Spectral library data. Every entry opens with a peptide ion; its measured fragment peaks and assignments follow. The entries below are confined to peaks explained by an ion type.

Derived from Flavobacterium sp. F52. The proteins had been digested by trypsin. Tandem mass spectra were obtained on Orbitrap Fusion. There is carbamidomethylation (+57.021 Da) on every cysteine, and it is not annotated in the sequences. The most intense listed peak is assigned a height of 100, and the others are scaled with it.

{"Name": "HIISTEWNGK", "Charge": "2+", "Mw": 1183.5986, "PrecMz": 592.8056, "masses": [934.457, 821.380, 583.803, 223.154, 1047.543, 451.263, 867.426, 584.282, 318.179, 681.350, 251.151, 364.238, 511.240, 346.230, 487.225], "heights": [100, 63, 22, 22, 21, 20, 19, 17, 16, 16, 15, 10, 9, 8, 7], "assignment": ["y8", "y7", "precursor-H2O++", "a2", "y9", "b4", "b7", "precursor-NH3++", "y3", "b6", "b2", "b3", "b9-NH3++", "b3-H2O", "y4-NH3"]}
How sure: almost certain, 99%